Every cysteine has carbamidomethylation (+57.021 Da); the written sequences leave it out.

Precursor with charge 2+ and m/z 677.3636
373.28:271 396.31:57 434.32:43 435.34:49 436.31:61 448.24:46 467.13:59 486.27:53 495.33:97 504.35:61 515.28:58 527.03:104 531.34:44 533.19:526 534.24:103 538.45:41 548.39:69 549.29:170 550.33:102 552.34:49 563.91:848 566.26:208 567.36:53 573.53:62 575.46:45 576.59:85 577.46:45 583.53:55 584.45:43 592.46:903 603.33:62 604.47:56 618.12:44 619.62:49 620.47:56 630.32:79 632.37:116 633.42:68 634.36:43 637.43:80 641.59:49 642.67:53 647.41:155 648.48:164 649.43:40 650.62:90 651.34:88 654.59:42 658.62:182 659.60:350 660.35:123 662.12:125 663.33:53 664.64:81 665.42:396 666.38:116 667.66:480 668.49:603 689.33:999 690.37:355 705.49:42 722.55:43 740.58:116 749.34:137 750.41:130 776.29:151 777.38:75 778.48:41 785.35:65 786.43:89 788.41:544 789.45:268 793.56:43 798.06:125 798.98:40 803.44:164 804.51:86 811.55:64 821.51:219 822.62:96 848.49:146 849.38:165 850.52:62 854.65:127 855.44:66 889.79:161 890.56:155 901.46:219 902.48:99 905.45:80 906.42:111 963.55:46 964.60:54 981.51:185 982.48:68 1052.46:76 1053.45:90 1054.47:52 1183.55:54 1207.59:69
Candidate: GLGPQLVGVCPEK
Match probability: 0.99
PTMs: only the fixed ones
Elemental formula: C59H100N16O18S
Bonds covered: 9 of 12
Order taken from the database: G1-L2, P4-Q5, P11-E12
Peak labels: 373.28: y3 | 533.19: y4 | 632.37: y5 | 689.33: y6 | 788.41: y7 | 901.46: y8 | 563.91: y10++ | 1183.55: y11 | 592.46: y11++ | 566.26: b6 | 665.42: b7 | 722.55: b8 | 821.51: b9 | 981.51: b10 | 1207.59: b12 | 436.31: b5-NH3 | 548.39: b6-H2O | 549.29: b6-NH3 | 647.41: b7-H2O | 648.48: b7-NH3 | 705.49: b8-NH3 | 803.44: b9-H2O | 963.55: b10-H2O | 637.43: a7 | 668.49: precursor-H2O++ | 534.24: y4 iso1 | 567.36: b6 iso1 | 649.43: b7-NH3 iso1 | 666.38: b7 iso1 | 690.37: y6 iso1 | 789.45: y7 iso1 | 822.62: b9 iso1 | 902.48: y8 iso1 | 982.48: b10 iso1

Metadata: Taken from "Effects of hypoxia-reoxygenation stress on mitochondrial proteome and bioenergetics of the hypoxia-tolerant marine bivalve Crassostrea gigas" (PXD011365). Source organism: Magallana gigas. Sample conditions: material: gill mitochondria; extract: phosphoprotein-enriched mitochondrial proteins. Peptides were generated by digestion with trypsin. Low-resolution MS/MS; allow 0.5 m/z on fragment masses.